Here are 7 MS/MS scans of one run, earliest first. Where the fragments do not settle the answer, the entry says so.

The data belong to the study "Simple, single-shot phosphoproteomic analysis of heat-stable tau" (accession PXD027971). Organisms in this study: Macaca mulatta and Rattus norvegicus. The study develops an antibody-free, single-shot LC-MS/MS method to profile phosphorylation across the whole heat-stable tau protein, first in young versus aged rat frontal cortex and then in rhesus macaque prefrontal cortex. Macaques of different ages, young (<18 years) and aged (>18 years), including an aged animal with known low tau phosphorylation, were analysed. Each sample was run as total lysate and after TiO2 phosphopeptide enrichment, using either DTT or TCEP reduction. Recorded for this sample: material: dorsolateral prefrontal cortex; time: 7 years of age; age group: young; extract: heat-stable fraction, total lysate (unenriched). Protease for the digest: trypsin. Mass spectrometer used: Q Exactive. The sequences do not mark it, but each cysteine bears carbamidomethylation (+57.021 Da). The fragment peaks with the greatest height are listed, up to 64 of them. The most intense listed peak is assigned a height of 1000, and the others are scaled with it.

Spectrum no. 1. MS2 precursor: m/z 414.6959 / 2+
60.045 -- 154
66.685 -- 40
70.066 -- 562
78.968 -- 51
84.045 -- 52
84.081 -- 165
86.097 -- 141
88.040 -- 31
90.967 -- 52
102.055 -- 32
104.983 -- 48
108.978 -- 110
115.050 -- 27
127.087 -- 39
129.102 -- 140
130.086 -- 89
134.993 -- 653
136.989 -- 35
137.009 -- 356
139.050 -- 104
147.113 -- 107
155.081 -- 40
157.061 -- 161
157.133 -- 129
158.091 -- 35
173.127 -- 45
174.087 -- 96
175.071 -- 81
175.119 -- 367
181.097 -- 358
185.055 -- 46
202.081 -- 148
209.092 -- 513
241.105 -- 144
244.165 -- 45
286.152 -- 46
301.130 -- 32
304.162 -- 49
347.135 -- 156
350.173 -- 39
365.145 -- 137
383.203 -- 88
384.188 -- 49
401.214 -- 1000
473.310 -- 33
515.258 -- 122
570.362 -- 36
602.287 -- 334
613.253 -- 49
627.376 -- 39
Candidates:
#1 EPSNPER	98%
Elemental formula: C33H53N11O14
Intensity explained: 50%
Cleavages seen: 6 of 6
Observed mass: 827.377 Da
Residues whose order the peaks leave open: none
Peak labels:
immonium S: 60.045
immonium P: 70.066
immonium E-H2O: 84.045
a1: 102.055
y1-NH3: 158.091
internal SN-CO: 174.087
y1: 175.119
internal SN: 202.081
b2-H2O: 209.092
y2-H2O: 286.152
y2: 304.162
y6^2+: 350.173
y3-H2O: 383.203
y3-NH3: 384.188
y3: 401.214
y4: 515.258
y5: 602.287

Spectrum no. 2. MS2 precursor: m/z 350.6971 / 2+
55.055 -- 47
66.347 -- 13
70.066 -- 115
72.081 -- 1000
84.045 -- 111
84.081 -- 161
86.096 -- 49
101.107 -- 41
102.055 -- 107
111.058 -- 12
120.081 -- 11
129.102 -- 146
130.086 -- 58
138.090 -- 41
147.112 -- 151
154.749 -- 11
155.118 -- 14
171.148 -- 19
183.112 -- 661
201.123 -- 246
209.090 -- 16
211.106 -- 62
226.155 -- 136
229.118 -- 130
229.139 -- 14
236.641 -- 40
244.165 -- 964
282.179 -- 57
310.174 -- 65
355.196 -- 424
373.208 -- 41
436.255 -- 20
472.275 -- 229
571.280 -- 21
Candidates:
#1 TGPGRGR	40%
Observed mass: 699.380 Da
Peak labels:
immonium P: 70.066

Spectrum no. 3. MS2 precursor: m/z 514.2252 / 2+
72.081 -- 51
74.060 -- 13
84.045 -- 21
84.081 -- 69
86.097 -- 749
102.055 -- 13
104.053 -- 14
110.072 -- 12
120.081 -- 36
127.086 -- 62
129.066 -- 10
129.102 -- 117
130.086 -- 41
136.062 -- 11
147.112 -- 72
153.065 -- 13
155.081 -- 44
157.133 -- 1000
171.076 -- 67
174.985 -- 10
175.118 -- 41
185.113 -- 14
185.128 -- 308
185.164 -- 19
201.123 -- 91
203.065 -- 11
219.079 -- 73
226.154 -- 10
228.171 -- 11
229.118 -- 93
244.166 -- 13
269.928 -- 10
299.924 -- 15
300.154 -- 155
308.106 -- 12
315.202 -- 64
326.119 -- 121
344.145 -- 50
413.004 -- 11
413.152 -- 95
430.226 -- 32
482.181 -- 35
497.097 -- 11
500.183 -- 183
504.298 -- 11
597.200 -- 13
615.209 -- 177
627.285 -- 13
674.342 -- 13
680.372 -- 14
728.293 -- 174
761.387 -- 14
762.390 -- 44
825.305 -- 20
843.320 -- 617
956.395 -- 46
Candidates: unidentified
Observed mass: 1026.436 Da

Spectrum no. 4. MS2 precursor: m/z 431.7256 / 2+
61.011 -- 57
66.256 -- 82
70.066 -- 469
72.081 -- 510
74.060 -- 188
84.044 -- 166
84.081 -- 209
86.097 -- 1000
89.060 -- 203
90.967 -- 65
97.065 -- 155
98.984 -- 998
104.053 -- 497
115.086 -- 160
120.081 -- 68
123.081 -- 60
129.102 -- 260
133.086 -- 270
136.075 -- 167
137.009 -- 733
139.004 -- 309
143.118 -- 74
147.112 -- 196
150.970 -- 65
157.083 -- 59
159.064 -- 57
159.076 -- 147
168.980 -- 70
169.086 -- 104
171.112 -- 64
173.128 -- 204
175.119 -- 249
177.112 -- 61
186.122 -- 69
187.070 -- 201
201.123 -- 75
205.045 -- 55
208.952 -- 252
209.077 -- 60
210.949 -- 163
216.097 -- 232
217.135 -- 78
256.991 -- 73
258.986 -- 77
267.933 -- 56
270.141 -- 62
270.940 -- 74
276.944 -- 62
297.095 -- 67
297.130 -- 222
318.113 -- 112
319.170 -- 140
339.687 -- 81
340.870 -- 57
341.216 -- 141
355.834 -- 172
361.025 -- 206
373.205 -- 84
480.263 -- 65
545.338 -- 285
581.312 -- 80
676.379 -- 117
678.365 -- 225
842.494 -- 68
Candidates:
#1 DAMILSGR	35%
Observed mass: 861.437 Da
Peak labels:
immonium L/I: 86.097
immonium M: 104.053
a2: 159.076
y1: 175.119
b2: 187.070
b3: 318.113
y3: 319.170
y5: 545.338
y6: 676.379

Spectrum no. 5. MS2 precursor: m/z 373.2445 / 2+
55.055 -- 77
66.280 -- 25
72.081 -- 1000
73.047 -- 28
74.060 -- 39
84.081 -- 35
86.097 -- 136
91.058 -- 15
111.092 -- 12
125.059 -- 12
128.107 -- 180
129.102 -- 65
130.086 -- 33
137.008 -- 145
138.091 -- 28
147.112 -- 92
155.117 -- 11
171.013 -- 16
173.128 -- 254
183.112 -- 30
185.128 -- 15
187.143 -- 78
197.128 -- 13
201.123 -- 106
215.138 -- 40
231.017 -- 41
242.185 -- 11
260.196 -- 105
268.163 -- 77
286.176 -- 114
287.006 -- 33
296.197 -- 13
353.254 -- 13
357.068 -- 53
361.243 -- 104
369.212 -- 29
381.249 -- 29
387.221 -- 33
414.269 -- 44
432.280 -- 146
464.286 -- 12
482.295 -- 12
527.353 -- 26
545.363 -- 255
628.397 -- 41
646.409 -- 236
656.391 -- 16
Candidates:
#1 VTLATLK	95%
Elemental formula: C34H64N8O10
Intensity explained: 80%
Cleavages seen: 6 of 6
Observed mass: 744.474 Da
Residues whose order the peaks leave open: none
Peak labels:
immonium V: 72.081
immonium T: 74.060
immonium K-NH3: 84.081
immonium L/I: 86.097
y1-H2O: 129.102
y1-NH3: 130.086
y1: 147.112
a2: 173.128
b2-H2O: 183.112
internal LA: 185.128
internal TL-CO: 187.143
internal TL-H2O: 197.128
b2: 201.123
internal TL: 215.138
y2-H2O: 242.185
y2: 260.196
internal TLA-H2O: 268.163
internal TLA: 286.176
b3-H2O: 296.197
y3: 361.243
internal TLAT: 387.221
y4-H2O: 414.269
y4: 432.280
y5-H2O: 527.353
y5: 545.363
y6-H2O: 628.397
y6: 646.409

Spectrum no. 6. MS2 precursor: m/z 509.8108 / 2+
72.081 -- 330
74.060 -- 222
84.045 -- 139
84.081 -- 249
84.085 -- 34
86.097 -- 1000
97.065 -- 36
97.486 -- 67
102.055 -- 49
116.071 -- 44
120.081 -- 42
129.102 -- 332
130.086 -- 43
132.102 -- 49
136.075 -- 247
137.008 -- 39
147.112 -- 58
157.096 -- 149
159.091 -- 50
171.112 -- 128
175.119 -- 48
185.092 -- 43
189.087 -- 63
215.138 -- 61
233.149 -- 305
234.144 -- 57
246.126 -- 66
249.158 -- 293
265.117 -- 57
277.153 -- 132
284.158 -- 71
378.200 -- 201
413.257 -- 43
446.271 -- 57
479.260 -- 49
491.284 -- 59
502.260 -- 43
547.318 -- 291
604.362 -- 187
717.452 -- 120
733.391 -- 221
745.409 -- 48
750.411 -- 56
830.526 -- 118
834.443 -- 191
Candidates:
#1 STIIISGISK	95%
Elemental formula: C45H83N11O15
Intensity explained: 42%
Cleavages seen: 6 of 9
Observed mass: 1017.607 Da
Residues whose order the peaks leave open: S1-T2, S6-I8
Peak labels:
immonium T: 74.060
immonium K-NH3: 84.081
immonium L/I: 86.097
y1-H2O: 129.102
y1-NH3: 130.086
y1: 147.112
b2: 189.087
y2: 234.144
b3-H2O: 284.158
y5: 491.284
y6: 604.362
y7: 717.452
y8: 830.526

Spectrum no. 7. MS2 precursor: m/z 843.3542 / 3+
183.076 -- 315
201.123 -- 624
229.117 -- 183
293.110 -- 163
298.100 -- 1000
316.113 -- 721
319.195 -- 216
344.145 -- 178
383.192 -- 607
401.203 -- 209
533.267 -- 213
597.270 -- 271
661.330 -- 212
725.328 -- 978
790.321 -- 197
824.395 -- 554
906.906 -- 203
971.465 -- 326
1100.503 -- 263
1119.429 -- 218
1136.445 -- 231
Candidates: no peptide assigned
Observed mass: 2527.041 Da